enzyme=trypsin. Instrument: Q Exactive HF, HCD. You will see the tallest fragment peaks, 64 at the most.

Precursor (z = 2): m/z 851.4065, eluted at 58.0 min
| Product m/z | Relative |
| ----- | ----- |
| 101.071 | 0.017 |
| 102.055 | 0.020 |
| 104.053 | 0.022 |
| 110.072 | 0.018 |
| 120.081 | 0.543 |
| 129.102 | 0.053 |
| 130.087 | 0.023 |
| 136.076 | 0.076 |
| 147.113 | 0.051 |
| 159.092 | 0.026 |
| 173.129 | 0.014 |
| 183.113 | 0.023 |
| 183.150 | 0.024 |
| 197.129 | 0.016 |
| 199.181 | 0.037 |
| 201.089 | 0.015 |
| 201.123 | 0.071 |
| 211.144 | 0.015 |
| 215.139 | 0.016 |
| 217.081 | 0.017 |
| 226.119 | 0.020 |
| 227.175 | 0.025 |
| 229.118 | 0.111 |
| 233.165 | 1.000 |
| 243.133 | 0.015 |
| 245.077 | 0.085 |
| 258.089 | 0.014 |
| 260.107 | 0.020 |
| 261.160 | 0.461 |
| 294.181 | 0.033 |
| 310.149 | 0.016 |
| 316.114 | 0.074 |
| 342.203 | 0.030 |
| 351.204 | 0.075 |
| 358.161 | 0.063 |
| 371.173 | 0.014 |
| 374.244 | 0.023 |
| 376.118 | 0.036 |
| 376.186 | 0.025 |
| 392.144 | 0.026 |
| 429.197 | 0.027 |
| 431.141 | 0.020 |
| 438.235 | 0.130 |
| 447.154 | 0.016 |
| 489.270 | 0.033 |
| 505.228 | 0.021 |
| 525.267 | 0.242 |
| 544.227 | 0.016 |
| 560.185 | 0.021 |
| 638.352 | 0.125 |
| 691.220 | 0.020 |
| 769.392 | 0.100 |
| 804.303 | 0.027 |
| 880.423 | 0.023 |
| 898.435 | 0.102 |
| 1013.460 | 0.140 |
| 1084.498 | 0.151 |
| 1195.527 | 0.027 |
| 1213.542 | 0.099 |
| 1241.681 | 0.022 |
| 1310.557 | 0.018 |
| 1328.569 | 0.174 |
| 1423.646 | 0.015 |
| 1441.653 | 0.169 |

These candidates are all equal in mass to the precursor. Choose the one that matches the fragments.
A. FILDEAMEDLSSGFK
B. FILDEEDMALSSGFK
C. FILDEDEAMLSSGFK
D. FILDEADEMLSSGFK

(D)
b and y ion matches: 14 for A, 13 for B, 14 for C and 16 for D.

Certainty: high
Fragment matches:
147.113: y1 +K
294.181: y2 +F
351.204: y3 +G
438.235: y4 +S
525.267: y5 +S
638.352: y6 +L
769.392: y7 +M
898.435: y8 +E
1013.460: y9 +D
1084.498: y10 +A
1213.542: y11 +E
1328.569: y12 +D
1441.653: y13 +L
261.160: b2 +FI
374.244: b3 +L
489.270: b4 +D
129.102: y1-H2O
130.087: y1-NH3
880.423: y8-H2O
1195.527: y11-H2O
1310.557: y12-H2O
1423.646: y13-H2O
233.165: a2
173.129: internal-LS-CO
183.113: internal-LS-H2O
199.181: internal-IL-CO
201.123: internal-LS
217.081: internal-DE-CO
227.175: internal-IL
229.118: internal-LD
245.077: internal-DE
316.114: internal-DEA
342.203: internal-ILD
358.161: internal-LDE
376.118: internal-DEM
429.197: internal-LDEA
431.141: internal-DEAD
447.154: internal-ADEM
102.055: Imm-E
104.053: Imm-M
120.081: Imm-F